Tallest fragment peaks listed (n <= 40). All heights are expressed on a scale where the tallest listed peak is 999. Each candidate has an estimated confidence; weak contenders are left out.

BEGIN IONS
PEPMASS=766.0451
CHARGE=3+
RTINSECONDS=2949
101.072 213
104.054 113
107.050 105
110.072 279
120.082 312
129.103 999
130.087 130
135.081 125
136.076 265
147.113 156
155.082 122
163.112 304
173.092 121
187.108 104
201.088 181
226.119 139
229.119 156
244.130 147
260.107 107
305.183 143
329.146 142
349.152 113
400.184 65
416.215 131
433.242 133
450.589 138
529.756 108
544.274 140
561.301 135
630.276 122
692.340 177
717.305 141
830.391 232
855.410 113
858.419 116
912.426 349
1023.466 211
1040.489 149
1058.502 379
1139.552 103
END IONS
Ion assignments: 129.103 = y1-H2O, 1058.502 = b10, 912.426 = y8, 136.076 = imm Y, 830.391 = b8, 101.072 = imm Q, 1023.466 = y9-NH3, 201.088 = b2, 692.340 = y6, 147.113 = y1, 229.119 = int. LD, 1040.489 = y9, 244.130 = int. DK, 305.183 = y3, 717.305 = b7, 544.274 = y5-NH3, 561.301 = y5, 433.242 = y4, 416.215 = y4-NH3, 130.087 = y1-NH3, 630.276 = b6, 173.092 = a2, 104.054 = imm M, 349.152 = int. QGY, 855.410 = y7, 529.756 = b10^2, 260.107 = int. MQ, 1139.552 = y10
First choice: AEDKDASLLDVVQGYMQQASK (secure, 99%)
Modified residues: none
Calculated mass: 2295.1053 Da
Neutral mass: 2295.113 Da
Specificity: one end was not made by the enzyme

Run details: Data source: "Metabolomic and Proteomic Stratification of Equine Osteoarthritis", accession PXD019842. The sample is from Equus caballus. Sample details: material: synovial fluid; extract: native (no depletion). Protease for the digest: trypsin. Acquired on Q Exactive.